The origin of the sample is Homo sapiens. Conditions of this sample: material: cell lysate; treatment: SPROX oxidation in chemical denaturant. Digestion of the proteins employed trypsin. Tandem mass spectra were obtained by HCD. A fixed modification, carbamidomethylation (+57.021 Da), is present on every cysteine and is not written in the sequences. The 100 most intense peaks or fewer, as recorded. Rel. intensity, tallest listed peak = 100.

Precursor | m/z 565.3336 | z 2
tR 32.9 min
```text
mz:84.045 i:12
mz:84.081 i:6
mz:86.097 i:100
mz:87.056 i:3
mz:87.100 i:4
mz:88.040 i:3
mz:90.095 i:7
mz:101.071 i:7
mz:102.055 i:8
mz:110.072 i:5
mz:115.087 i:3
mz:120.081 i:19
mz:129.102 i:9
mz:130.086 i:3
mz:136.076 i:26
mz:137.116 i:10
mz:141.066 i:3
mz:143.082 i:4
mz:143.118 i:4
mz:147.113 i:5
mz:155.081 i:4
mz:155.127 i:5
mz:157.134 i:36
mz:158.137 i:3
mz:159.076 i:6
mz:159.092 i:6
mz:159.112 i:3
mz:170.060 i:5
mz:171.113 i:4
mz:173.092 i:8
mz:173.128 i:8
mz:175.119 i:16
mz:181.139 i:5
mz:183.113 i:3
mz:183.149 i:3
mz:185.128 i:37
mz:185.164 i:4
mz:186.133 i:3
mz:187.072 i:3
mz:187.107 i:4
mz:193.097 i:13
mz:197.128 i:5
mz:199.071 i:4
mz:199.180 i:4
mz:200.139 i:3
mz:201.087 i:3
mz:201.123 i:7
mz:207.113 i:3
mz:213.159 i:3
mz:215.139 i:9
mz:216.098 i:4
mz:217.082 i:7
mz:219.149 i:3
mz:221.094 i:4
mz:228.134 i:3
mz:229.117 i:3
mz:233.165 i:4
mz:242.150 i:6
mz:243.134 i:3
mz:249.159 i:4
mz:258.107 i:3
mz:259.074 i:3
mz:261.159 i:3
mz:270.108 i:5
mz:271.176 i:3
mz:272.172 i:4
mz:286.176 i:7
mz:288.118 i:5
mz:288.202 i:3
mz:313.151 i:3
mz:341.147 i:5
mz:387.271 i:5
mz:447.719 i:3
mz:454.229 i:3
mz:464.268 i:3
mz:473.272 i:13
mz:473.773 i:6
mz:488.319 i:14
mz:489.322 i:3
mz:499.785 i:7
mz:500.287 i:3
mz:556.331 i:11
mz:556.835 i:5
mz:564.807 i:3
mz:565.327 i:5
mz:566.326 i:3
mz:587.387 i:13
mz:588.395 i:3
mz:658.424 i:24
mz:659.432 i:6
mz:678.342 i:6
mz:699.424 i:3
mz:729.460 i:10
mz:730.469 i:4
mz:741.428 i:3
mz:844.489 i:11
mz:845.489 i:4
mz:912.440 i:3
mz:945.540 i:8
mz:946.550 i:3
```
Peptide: LATN[Deamidated]AAVTVLR, probability 99%
PTMs: deamidation on N4; Chemical formula: C49H88N14O16; Monoisotopic mass: 1128.6503 Da; Matched intensity: 63%; Bond coverage: 9 of 10; Species: Homo sapiens; Precursor neutral mass: 1128.653 Da
Peak annotations: L/I immonium = 86.097; L/I immonium iso1 = 87.100; int(AA-28) = 115.087; int(AA) = 143.082; int(AV-28) = 143.118; int(AT-18) = 155.081; a2 = 157.134; a2 iso1 = 158.137; int(N[Deamidated]A-28) = 159.076; int(AV) = 171.113; int(AT) = 173.092; int(VT-28) = 173.128; y1 = 175.119; int(VT-18) = 183.113; b2 = 185.128; int(VL-28) = 185.164; b2 iso1 = 186.133; int(N[Deamidated]A) = 187.072; int(TN[Deamidated]-18) = 199.071; int(VT) = 201.123; int(VL) = 213.159; int(TN[Deamidated]) = 217.082; int(AAV) = 242.150; int(N[Deamidated]AA) = 258.107; int(ATN[Deamidated]-18) = 270.108; y2-17 = 271.176; b3 = 286.176; int(ATN[Deamidated]) = 288.118; y2 = 288.202; y3 = 387.271; b5-18 = 454.229; y9-18^2+ = 464.268; y9^2+ = 473.272; y9^2+ iso1 = 473.773; y4 = 488.319; y4 iso1 = 489.322; y10-18^2+ = 499.785; y10-18^2+ iso1 = 500.287; precursor-18^2+ = 556.331; precursor-18^2+ iso1 = 556.835; y5 = 587.387; y5 iso1 = 588.395; y6 = 658.424; y6 iso1 = 659.432; y7 = 729.460; y7 iso1 = 730.469; y8 = 844.489; y8 iso1 = 845.489; y9 = 945.540; y9 iso1 = 946.550